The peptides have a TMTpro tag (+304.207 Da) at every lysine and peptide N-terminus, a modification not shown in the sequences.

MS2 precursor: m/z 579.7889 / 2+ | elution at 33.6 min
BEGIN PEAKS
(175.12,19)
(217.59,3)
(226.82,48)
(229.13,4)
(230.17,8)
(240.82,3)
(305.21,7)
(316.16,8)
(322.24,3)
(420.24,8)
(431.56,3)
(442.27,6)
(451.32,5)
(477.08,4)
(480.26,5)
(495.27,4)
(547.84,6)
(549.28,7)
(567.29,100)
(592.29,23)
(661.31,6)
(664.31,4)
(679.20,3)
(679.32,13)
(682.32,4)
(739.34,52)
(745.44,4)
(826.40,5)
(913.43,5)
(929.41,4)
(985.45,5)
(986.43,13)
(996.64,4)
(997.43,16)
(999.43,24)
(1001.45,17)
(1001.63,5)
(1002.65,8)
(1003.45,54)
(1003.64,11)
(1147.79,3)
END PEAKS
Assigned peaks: 567.29 = y5, 739.34 = y7, 592.29 = b3, 175.12 = y1, 679.32 = b4, 316.16 = y3-NH3, 420.24 = b1, 305.21 = tag ion, 549.28 = y5-H2O, 661.31 = b4-H2O, 826.40 = b5, 480.26 = y4, 913.43 = b6, 229.13 = y2-NH3, 682.32 = y6, 664.31 = y6-H2O
Match: DGN(+0.98)SFSAR
Confidence: firm, 99%
Modified residues: deamidation on N3 | Chemical formula: C42[13C]7H76N12[15N]2O18 | Error: -0.4 ppm | Explained intensity: 51% | Cleavages seen: 7 of 7

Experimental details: Proteins were proteolysed with trypsin. Spectra from Orbitrap Fusion Lumos.